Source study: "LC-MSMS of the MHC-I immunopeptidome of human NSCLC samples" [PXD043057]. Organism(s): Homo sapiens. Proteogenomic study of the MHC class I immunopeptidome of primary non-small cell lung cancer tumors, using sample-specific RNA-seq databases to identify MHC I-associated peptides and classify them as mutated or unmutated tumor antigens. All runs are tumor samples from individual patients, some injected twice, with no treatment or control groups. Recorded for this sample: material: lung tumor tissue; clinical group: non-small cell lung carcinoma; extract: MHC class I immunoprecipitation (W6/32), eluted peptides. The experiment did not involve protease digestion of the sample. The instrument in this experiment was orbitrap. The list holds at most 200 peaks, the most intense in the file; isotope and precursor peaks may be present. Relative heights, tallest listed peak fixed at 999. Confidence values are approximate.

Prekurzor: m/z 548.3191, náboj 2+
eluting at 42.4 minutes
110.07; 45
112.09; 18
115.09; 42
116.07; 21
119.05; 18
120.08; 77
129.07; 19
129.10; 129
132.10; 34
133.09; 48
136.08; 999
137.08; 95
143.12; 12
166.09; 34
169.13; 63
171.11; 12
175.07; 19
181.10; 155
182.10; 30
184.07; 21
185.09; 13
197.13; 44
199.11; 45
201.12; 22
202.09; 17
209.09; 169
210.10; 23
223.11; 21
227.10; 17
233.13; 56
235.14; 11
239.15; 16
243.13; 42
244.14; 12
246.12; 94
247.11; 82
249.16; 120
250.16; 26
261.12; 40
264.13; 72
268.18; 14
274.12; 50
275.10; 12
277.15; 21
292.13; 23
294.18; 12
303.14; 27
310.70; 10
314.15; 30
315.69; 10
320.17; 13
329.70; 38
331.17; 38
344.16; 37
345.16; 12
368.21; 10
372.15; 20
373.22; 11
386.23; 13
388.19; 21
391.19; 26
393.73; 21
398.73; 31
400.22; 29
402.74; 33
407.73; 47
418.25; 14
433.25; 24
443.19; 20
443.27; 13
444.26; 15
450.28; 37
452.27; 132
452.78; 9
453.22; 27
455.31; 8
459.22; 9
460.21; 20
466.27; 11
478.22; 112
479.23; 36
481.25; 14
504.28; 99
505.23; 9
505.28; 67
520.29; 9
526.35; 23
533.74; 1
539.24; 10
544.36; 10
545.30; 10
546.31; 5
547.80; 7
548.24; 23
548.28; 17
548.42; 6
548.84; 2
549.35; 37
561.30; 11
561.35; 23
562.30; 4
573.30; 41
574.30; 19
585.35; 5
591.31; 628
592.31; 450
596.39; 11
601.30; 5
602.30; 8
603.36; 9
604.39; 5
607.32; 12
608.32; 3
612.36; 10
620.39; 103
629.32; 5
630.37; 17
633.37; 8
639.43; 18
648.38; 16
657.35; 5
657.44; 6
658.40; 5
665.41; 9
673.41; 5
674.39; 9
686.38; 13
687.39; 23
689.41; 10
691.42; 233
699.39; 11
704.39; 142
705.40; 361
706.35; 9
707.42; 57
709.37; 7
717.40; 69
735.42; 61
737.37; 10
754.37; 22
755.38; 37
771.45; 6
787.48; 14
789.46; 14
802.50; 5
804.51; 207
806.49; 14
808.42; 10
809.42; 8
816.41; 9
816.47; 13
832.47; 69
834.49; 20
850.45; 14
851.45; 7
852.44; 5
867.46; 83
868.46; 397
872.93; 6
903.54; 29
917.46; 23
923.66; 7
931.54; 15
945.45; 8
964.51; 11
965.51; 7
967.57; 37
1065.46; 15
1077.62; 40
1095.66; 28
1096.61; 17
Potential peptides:
1. QYLAAVRKF [99%]
Mods: none
Molecular formula: C52H82N14O12
Calculated monoisotopic mass: 1094.6237 Da
Mass error: -0.0 ppm
Matched intensity: 27%
Species: Homo sapiens
Precursor neutral mass: 1094.624 Da
Residues whose order the peaks leave open: A5-V6
Identified fragments:
  166.09 y1+
  294.18 y2+
  450.28 y3+
  620.39 y5+
  310.70 y5++
  691.42 y6+
  804.51 y7+
  967.57 y8+
  292.13 b2+
  277.15 y2-NH3+
  433.25 y3-NH3+
  603.36 y5-NH3+
  674.39 y6-NH3+
  787.48 y7-NH3+
  274.12 b2-H2O+
  275.10 b2-NH3+
  388.19 b3-NH3+
  459.22 b4-NH3+
  629.32 b6-NH3+
  264.13 a2+
  455.31 internal AVRK
  112.09 imm R-NH3
  120.08 imm F
  136.08 imm Y
  137.08 imm Y iso1